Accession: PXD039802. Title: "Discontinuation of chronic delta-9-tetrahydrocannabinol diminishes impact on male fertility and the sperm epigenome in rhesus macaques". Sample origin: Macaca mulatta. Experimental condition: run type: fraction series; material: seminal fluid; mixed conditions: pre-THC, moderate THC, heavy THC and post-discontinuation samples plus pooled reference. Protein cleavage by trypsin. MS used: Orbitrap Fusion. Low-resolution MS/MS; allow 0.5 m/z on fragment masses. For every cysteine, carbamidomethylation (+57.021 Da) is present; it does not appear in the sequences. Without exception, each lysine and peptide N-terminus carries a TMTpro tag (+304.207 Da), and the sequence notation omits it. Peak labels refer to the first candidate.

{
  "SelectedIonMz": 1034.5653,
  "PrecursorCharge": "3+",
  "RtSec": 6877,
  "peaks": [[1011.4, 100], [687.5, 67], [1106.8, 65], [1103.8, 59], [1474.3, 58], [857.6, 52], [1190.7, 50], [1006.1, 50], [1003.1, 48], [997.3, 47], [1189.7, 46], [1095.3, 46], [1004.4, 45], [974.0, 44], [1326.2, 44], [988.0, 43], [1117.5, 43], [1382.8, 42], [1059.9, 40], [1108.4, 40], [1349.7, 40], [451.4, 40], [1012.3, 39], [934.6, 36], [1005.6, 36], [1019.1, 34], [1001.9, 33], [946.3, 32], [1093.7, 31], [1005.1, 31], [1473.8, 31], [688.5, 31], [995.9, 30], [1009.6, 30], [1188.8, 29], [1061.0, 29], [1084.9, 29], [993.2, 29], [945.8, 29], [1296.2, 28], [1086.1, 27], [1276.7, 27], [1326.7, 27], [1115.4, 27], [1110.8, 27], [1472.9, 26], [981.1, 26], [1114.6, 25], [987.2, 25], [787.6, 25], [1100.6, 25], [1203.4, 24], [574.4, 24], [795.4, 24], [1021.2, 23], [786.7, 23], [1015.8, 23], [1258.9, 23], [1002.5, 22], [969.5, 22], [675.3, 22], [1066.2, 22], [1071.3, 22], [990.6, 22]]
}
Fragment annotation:
451.4  y1
574.4  b3
675.3  y8^2
687.5  y3 or b4
786.7  b5
857.6  b6
1005.1  b15^2
1189.7  y7
1349.7  y8
1382.8  b10
Best match: GLVLVAFSQYLQQCPFEEHVK selected as M+1 (possible) or GLVLVAFSQYLQQ(+0.98)CPFEEHVK (unlikely) or GLVLVAFSQYLQ(+0.98)QCPFEEHVK (unlikely)